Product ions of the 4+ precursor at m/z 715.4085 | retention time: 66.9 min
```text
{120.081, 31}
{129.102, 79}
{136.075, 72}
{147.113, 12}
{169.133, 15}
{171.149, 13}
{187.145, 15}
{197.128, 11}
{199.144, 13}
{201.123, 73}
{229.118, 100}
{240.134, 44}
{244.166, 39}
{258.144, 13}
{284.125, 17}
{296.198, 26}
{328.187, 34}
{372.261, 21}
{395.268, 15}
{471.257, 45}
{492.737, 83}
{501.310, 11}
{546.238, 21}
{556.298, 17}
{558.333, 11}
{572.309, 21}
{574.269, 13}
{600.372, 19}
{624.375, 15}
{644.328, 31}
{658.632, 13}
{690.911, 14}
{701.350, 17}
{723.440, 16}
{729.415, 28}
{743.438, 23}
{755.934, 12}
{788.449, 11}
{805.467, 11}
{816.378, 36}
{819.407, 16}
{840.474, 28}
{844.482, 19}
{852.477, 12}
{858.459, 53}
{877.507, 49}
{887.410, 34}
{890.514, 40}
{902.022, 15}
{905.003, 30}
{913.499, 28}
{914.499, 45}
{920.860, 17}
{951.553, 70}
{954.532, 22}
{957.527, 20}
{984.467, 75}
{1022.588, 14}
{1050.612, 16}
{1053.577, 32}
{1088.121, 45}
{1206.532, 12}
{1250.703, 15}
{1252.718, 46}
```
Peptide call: VEVVEKPVAVEAVEKPVVVEEVEKPK
Est. probability: 99%
Mods: none
Theoretical neutral mass: 2857.6052 Da
Source protein: Cytochrome c oxidase subunit 6b-1 (KIW84_022221, A0A9D4YBY6)
Position in protein: 24-49
Taxon: Pisum sativum
Fragment matches:
```text
{120.081, 31} [?]
{129.102, 79} [y1-H2O]
{136.075, 72} [?]
{147.113, 12} [y1]
{169.133, 15} [internal PV-CO]
{171.149, 13} [internal VV-CO]
{187.145, 15} [?]
{197.128, 11} [internal PV]
{199.144, 13} [internal VV]
{201.123, 73} [a2]
{229.118, 100} [b2]
{240.134, 44} [internal EK-H2O]
{244.166, 39} [y2]
{258.144, 13} [internal EK]
{284.125, 17} [?]
{296.198, 26} [internal PVV]
{328.187, 34} [b3]
{372.261, 21} [y3]
{395.268, 15} [internal PVVV]
{471.257, 45} [?]
{492.737, 83} [?]
{501.310, 11} [?]
{546.238, 21} [?]
{556.298, 17} [b5]
{558.333, 11} [?]
{572.309, 21} [?]
{574.269, 13} [?]
{600.372, 19} [y5]
{624.375, 15} [?]
{644.328, 31} [?]
{658.632, 13} [?]
{690.911, 14} [y12²⁺]
{701.350, 17} [?]
{723.440, 16} [?]
{729.415, 28} [y6]
{743.438, 23} [?]
{755.934, 12} [?]
{788.449, 11} [?]
{805.467, 11} [?]
{816.378, 36} [?]
{819.407, 16} [?]
{840.474, 28} [?]
{844.482, 19} [y23³⁺]
{852.477, 12} [b16²⁺]
{858.459, 53} [y7]
{877.507, 49} [y24³⁺]
{887.410, 34} [?]
{890.514, 40} [?]
{902.022, 15} [b17²⁺]
{905.003, 30} [y16²⁺]
{913.499, 28} [?]
{914.499, 45} [?]
{920.860, 17} [?]
{951.553, 70} [b9]
{954.532, 22} [y17²⁺]
{957.527, 20} [y8]
{984.467, 75} [?]
{1022.588, 14} [?]
{1050.612, 16} [b10]
{1053.577, 32} [?]
{1088.121, 45} [y20²⁺]
{1206.532, 12} [?]
{1250.703, 15} [b12]
{1252.718, 46} [y11]
```

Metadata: Species of origin: Lathyrus oleraceus. Recorded for this sample: material: chloroplast membrane fraction; extract: sucrose gradient membrane fraction, in-gel tryptic digest. The sample was digested using trypsin. Spectra were acquired on Orbitrap Eclipse.